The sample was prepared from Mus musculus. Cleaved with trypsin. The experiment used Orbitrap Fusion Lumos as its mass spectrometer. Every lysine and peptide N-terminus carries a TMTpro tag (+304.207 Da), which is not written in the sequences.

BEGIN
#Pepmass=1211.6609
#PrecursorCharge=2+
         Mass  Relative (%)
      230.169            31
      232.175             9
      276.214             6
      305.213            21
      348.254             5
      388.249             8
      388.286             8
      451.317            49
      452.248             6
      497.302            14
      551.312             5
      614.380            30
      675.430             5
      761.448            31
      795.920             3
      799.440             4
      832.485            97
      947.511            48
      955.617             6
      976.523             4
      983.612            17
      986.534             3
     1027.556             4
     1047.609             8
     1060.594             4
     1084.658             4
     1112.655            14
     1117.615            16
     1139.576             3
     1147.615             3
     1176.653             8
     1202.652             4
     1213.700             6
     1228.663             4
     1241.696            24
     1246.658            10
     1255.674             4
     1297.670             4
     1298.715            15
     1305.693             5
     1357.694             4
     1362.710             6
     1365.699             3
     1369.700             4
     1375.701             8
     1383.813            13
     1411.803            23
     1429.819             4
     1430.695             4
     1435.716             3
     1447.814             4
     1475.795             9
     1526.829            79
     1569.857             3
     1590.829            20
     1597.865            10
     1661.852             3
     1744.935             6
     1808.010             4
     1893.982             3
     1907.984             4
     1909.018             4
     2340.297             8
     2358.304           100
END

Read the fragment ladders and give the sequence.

The uncharged mass of the precursor at m/z 1211.6609 (2+) is 2421.307 Da.

y series | from C-terminus | start H2O + H+ (19.018):
y1 451.317: +432.299 = K(+304.21)
y2 614.380: +163.063 = Y
y3 761.448: +147.068 = F
y4 832.485: +71.037 = A
y5 947.511: +115.026 = a mass that would fit D
y6 1060.594: +113.083 = L/I
y7 1117.615: +57.021 = G
y8 1246.658: +129.043 = E
y9 1375.701: +129.043 = E
y10 1808.010: +432.309 = K(+304.21)
Last y ion to MH+: 614.30 = possibly M(+15.99) + Y, after taking off the terminal +304.21

b-ion ladder, read starting at the N-terminus, from a single proton (1.007):
b1 452.248: +451.241 = M(+15.99) with the terminal +304.21
b3 1047.609: +595.361 = possibly K(+304.21) + Y
b4 1176.653: +129.044 = E
b5 1305.693: +129.040 = E
b6 1362.710: +57.017 = G
b7 1475.795: +113.085 = L/I
b8 1590.829: +115.034 = a mass that would fit D
b9 1661.852: +71.023 = A
The last b ion falls 742.45 short of MH+ minus water, which corresponds to a stretch that the mass alone does not identify

The complement of y 1808.010 lies 163.06 from b 452.248: Y

From these steps alone: M[Oxidation]YKEEGL[gap 115.034]AFYK. I and L are not distinguished.

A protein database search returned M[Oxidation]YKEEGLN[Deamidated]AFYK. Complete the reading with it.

N[Deamidated] accounts for the 115.034 gap (calc. 115.027).
Total: 2421.307 Da calculated, 2421.307 Da from the precursor.

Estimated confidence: 99%
Marked peaks:
- intact tag, 305.213
- y1, 451.317
- b1, 452.248
- b2-CH4SO, 551.312
- y2, 614.380
- y3, 761.448
- b8++, 795.920
- y4, 832.485
- y5, 947.511
- b3-CH4SO, 983.612
- b3, 1047.609
- y6, 1060.594
- b4-CH4SO, 1112.655
- y7, 1117.615
- b4, 1176.653
- parent-H2O++, 1202.652
- b5-CH4SO, 1241.696
- y8, 1246.658
- b6-CH4SO, 1298.715
- b5, 1305.693
- y9-H2O, 1357.694
- b6, 1362.710
- y9, 1375.701
- b7-CH4SO, 1411.803
- b7, 1475.795
- b8-CH4SO, 1526.829
- b8, 1590.829
- b9-CH4SO, 1597.865
- b9, 1661.852
- b10-CH4SO, 1744.935
- y10, 1808.010
- b11-CH4SO, 1907.984